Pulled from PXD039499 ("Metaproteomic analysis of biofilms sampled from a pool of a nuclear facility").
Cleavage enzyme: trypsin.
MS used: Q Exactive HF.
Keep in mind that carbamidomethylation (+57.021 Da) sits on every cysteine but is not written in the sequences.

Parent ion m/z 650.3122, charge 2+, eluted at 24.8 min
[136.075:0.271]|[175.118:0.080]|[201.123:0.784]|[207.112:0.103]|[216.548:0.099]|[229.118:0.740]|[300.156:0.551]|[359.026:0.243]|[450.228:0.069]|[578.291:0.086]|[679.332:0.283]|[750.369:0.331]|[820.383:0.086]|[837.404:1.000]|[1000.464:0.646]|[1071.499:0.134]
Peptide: DLAYSATQTSSR
Match probability: 99%
Precursor mass error: -0.3 ppm
Cleavages seen: 8 of 11
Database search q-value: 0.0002
Neutral mass: 1298.610 Da
What each peak is: {"136.075": "Imm-Y", "175.118": "y1", "201.123": "a2", "229.118": "b2", "300.156": "b3", "450.228": "y4", "578.291": "y5", "679.332": "y6", "750.369": "y7", "820.383": "y8-NH3", "837.404": "y8", "1000.464": "y9", "1071.499": "y10"}